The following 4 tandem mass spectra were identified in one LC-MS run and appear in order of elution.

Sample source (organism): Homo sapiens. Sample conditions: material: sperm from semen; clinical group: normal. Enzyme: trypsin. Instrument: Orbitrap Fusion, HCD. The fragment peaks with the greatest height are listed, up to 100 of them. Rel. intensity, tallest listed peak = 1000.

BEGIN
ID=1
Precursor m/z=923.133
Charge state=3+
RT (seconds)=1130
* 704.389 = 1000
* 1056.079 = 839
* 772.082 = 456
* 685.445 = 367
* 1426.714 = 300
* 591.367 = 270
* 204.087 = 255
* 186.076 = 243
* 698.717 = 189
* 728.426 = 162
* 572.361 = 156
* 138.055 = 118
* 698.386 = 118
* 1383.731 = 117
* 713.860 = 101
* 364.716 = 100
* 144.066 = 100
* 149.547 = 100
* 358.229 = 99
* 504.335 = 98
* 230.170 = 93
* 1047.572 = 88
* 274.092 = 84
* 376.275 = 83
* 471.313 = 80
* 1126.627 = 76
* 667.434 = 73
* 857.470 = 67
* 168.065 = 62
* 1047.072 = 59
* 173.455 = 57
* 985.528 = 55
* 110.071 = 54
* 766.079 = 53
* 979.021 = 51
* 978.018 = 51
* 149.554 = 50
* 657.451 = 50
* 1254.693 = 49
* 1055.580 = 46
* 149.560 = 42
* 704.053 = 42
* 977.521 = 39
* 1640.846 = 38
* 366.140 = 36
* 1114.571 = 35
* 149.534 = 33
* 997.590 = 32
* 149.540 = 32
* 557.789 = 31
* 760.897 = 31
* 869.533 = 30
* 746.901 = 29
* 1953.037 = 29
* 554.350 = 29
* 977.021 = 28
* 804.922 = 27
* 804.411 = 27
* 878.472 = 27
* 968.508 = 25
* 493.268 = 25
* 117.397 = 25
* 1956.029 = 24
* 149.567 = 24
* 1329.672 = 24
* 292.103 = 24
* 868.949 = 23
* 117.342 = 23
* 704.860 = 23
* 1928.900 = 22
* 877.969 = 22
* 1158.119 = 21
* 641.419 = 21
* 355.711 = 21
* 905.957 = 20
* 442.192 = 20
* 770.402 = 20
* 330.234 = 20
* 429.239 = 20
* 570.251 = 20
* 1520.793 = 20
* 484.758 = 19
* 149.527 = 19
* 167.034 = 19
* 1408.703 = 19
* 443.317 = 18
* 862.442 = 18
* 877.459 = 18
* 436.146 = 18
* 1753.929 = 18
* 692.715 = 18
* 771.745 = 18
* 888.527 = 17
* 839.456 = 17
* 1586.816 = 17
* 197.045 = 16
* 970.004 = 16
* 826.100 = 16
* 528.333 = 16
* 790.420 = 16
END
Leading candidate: (+229.16)-QITIPSQEQEHSQK(+229.16) with O-linked sugar of composition HexNAc1Hex1NeuAc1 (+656.228 Da) (unlocalised)
Est. probability: 90%
Next best: none
Fragment annotation: y1+ +K(+229.16) 376.28, y2+ +Q 504.34, y3+ +S 591.37, y4+ +H 728.43, y4++ 364.72, y5+ +E 857.47, y5++ 429.24, y6+ +Q 985.53, y6++ 493.27, y7+ +E 1114.57, y7++ 557.79, y9+ +SQ 1329.67, y10+ +P 1426.71, y10++ 713.86, y11++ +I 770.40, y12+ +T 1640.85, y13+ +I 1753.93, b1+ +(+229.16)-Q 358.23, b2+ +I 471.31, b3+ +T 572.36, b4+ +I 685.45, b6+ +PS 869.53, b7+ +Q 997.59, b8+ +E 1126.63, b9+ +Q 1254.69, b10+ +E 1383.73, b11+ +H 1520.79, b11++ 760.90, b12++ +S 804.41, y4-H2O++ 355.71, y5-H2O+ 839.46, y6-NH3+ 968.51, y6-NH3++ 484.76, y10-H2O+ 1408.70, y10-H2O++ 704.86, y13-NH3++ 868.95, b3-H2O+ 554.35, b4-H2O+ 667.43, a1+ 330.23, a2+ 443.32, a4+ 657.45, HexNAc fragment 138.06, HexNAc fragment 144.07, HexNAc-2H2O 168.07, HexNAc-H2O 186.08, HexNAc 204.09, NeuAc-H2O 274.09, NeuAc 292.10, HexHexNAc 366.14, Y0+++ 704.39, Y1+++ 772.08, Y0++ 1056.08, int(PSQE) 442.19, int(PSQEQ) 570.25, Imm-H 110.07, tag ion 230.17

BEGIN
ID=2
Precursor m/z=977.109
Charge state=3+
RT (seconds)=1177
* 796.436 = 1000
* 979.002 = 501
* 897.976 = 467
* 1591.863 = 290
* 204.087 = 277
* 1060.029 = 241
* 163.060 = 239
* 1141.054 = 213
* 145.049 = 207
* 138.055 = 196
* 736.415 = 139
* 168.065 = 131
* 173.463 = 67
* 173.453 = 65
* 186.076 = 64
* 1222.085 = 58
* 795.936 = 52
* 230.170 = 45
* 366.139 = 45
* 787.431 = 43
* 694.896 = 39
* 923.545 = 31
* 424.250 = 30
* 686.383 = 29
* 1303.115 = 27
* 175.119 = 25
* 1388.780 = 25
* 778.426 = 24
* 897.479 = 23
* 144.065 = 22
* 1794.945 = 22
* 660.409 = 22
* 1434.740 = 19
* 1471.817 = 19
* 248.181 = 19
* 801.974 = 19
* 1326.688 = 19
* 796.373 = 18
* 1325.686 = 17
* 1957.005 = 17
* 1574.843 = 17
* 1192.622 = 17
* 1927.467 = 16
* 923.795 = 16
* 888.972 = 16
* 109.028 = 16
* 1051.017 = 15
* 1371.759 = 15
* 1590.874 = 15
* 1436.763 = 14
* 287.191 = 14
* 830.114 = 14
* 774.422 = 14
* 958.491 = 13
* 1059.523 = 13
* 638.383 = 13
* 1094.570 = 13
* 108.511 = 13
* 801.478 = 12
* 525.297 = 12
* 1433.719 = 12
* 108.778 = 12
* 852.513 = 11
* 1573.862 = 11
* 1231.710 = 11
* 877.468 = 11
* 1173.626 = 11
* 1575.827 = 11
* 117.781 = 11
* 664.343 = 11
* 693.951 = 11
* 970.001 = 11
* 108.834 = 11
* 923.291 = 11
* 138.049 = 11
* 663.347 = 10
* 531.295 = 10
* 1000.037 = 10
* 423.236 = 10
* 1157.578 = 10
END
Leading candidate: (+229.16)-GHTLTLN(+1540.53)FTR
Est. probability: 90%
Next best: none
Organism: Homo sapiens
Fragment annotation: y1+ +R 175.12, y3+ +FT 423.24, b1+ +(+229.16)-G 287.19, b2+ +H 424.25, b3+ +T 525.30, b4+ +L 638.38, b6+ +TL 852.51, HexNAc fragment 138.06, HexNAc fragment 144.07, HexNAc-2H2O 168.07, HexNAc-H2O 186.08, HexNAc 204.09, HexHexNAc 366.14, Y1+++ 531.30, Y0++ 694.90, Y1++ 796.44, Y2++ 897.98, Y3++ 979.00, Y4++ 1060.03, Y5++ 1141.05, Y0+ 1388.78, Y1+ 1591.86, Y2+ 1794.95, Y3+ 1957.01, tag ion 230.17

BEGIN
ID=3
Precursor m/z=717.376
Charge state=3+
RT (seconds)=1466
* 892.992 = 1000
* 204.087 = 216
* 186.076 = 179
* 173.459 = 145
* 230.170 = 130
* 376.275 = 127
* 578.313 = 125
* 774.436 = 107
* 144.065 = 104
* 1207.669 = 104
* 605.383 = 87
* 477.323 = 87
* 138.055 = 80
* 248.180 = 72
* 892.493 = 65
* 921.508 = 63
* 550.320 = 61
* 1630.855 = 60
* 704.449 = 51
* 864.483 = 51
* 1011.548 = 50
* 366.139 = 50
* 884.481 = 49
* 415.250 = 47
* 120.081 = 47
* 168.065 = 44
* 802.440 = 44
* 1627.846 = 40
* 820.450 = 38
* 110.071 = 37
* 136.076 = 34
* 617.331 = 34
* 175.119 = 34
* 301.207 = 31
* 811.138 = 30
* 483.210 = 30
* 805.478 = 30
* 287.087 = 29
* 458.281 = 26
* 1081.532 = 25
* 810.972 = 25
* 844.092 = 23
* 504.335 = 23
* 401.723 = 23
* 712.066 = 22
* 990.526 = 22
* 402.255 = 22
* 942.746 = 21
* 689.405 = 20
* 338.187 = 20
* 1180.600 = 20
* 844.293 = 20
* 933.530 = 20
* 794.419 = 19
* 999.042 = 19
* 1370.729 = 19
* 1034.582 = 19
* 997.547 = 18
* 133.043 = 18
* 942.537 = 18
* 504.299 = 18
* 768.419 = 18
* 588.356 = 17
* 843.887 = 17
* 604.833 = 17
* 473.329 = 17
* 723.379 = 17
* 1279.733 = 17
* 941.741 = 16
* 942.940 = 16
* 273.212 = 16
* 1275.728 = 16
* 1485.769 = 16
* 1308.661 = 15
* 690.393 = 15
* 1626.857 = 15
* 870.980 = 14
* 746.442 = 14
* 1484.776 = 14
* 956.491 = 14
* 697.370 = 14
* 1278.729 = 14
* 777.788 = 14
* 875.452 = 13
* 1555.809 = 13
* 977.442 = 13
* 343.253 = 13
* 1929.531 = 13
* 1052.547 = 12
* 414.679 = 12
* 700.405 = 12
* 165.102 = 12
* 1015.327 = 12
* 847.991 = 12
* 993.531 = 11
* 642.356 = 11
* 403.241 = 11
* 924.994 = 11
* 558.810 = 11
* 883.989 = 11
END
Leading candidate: (+229.16)-ANYPVFC(+57.02)VQT(+365.13)K(+229.16)
Est. probability: 90%
Next best: none
Organism: Homo sapiens
Fragment annotation: y1+ +K(+229.16) 376.28, y2+ +T 477.32, y3+ +Q 605.38, y4+ +V 704.45, y5+ +C(+57.02) 864.48, y6+ +F 1011.55, y8+ +PV 1207.67, y9+ +Y 1370.73, y10+ +N 1484.78, b1+ +(+229.16)-A 301.21, b2+ +N 415.25, b3+ +Y 578.31, b5+ +PV 774.44, b6+ +F 921.51, b7+ +C(+57.02) 1081.53, b8+ +V 1180.60, b9+ +Q 1308.66, y3-NH3+ 588.36, y6-H2O+ 993.53, a1+ 273.21, a3+ 550.32, a5+ 746.44, HexNAc fragment 138.06, HexNAc fragment 144.07, HexNAc-2H2O 168.07, HexNAc-H2O 186.08, HexNAc 204.09, HexHexNAc 366.14, Y0++ 892.99, Imm-F 120.08, Imm-C(cam) 133.04, Imm-Y 136.08, tag ion 230.17, y10+ M+1 1485.77

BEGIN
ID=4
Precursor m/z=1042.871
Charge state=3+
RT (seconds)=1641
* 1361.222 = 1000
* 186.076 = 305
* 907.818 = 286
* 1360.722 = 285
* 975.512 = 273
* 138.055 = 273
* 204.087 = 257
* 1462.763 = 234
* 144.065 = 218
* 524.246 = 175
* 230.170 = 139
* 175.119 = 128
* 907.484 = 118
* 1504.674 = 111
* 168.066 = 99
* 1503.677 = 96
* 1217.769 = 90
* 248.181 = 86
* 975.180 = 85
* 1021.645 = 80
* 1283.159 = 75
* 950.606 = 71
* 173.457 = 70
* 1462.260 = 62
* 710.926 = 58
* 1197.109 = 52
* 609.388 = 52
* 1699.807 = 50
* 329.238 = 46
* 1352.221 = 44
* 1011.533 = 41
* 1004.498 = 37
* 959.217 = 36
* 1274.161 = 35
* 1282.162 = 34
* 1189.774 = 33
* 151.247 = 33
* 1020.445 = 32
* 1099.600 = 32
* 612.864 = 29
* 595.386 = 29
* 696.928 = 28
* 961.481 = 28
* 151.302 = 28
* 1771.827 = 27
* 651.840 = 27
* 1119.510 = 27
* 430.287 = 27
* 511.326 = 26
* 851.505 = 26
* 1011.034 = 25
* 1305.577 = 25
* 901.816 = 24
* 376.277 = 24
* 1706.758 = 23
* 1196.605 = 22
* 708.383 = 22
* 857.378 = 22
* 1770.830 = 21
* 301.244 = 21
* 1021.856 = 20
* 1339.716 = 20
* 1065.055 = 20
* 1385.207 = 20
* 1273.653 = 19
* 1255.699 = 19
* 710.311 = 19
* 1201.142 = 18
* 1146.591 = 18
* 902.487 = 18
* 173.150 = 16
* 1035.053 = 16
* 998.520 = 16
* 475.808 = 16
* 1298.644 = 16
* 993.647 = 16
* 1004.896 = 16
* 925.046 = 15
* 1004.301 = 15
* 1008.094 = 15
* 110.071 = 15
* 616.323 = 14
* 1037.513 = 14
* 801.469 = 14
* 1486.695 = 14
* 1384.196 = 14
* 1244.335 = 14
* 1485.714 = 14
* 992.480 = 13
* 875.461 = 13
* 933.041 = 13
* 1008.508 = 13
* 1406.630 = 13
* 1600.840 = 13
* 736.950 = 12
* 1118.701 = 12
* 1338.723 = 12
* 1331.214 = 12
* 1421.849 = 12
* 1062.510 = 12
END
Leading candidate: (+229.16)-VTYK(+229.16)APVPTGEVYFADSFDR and O-linked sugar of composition HexNAc2 (+406.159 Da), position not fixed by the fragments
Est. probability: 90%
Next best: none
Fragment annotation: y1+ +R 175.12, y4+ +SFD 524.25, y6+ +AD 710.31, y7+ +F 857.38, y8+ +Y 1020.45, y9+ +V 1119.51, y11+ +GE 1305.58, y12+ +T 1406.63, y13+ +P 1503.68, y15+ +PV 1699.81, y16+ +A 1770.83, y19++ +TYK(+229.16) 1196.61, b1+ +(+229.16)-V 329.24, b2+ +T 430.29, b4+ +YK(+229.16) 950.61, b4++ 475.81, b5+ +A 1021.65, b5++ 511.33, b6+ +P 1118.70, b7+ +V 1217.77, b7++ 609.39, b10++ +PTG 736.95, b11++ +E 801.47, a1+ 301.24, a5+ 993.65, a7+ 1189.77, HexNAc fragment 138.06, HexNAc fragment 144.07, HexNAc-2H2O 168.07, HexNAc-H2O 186.08, HexNAc 204.09, Y0+++ 907.48, Y1+++ 975.18, Y0++ 1360.72, Y1++ 1462.26, tag ion 230.17, Y0+++ M+1 907.82, Y1+++ M+1 975.51, y19++ M+1 1197.11, y13+ M+1 1504.67, y16+ M+1 1771.83